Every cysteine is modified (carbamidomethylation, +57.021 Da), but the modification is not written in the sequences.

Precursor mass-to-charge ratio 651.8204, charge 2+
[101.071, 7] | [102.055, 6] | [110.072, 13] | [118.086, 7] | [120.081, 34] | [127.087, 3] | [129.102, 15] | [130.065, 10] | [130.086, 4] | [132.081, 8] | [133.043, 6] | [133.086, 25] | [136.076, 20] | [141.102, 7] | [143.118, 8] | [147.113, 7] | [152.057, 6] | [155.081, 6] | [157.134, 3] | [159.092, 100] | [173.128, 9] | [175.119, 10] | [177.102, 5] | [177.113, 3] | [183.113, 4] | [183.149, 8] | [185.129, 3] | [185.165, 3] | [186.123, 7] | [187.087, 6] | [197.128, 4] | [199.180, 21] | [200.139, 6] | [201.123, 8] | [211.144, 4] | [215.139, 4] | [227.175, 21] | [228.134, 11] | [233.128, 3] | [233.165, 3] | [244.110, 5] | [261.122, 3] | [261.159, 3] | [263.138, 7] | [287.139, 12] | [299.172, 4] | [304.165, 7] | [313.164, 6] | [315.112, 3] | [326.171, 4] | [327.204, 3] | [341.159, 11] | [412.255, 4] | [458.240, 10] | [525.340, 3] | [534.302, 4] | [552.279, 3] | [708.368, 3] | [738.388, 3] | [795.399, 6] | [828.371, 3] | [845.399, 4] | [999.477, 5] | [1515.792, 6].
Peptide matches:
  ILLNACCPGWV: likely
Fragment annotation: 118.086 = y1; 133.043 = Imm-C(cam); 159.092 = Imm-W; 199.180 = a2; 227.175 = b2; 299.172 = internal-LNA; 304.165 = y2; 315.112 = internal-CPG; 341.159 = internal-PGW; 412.255 = internal-LLNA; 458.240 = y4; 525.340 = b5; 828.371 = b7-17; 845.399 = b7; 999.477 = b9

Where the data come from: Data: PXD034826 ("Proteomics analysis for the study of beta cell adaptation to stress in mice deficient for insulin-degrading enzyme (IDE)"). In terms of species, the sample is from Mus musculus. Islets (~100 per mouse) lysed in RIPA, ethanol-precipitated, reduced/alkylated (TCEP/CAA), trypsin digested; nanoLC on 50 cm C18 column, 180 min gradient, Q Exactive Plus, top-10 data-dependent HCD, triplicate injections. Experimental condition: strain: NOD; material: pancreatic islets. Digest: trypsin. Peaks come from MaxQuant's processed lists, in which most multiply charged fragments are given as 1+.